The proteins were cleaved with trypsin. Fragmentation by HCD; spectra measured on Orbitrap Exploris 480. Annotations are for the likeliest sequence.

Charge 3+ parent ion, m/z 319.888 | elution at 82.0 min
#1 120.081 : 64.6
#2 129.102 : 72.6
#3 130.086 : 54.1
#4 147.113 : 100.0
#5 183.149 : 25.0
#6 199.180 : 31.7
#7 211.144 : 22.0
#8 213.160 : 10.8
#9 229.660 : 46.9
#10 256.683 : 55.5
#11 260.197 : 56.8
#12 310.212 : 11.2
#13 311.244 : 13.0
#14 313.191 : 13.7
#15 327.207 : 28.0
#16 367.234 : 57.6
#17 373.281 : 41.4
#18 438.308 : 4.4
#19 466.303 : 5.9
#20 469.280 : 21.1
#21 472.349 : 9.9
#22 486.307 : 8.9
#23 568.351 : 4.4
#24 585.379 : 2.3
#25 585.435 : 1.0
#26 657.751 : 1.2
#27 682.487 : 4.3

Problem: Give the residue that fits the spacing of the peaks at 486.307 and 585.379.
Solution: With a residue mass of 99.068, valine (V) matches the gap of 99.072.

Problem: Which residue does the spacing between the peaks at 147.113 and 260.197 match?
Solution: Delta = 113.084; match: leucine or isoleucine (L/I) (residue mass 113.084).

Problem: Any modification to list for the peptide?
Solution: No.

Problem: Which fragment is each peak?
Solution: 120.08 F immonium, 129.10 y1-H2O+, 130.09 y1-NH3+, 147.11 y1+, 183.15 internal PL-CO, 211.14 internal PL, 213.16 internal LV, 260.20 y2+, 310.21 internal PLV, 373.28 y3+, 438.31 internal KPLV, 469.28 b4-NH3+, 472.35 y4+, 486.31 b4+, 568.35 b5-NH3+, 585.38 b5+, 585.44 y5+, 682.49 y6+

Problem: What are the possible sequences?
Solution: FKPLVLLK
ID confidence: 99%
Other possibilities: none in contention

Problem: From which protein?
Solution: X-ray repair cross-complementing protein 6 (XRCC6, P12956), residues 350 to 357.

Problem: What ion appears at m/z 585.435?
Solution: m/z 585.435 = y5+; the last 5 residues (LVLLK), charge 1+.

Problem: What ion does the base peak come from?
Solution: mz=147.113; ion=y1+; description=the last residue (K), charge 1+

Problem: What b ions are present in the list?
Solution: b4 and b5.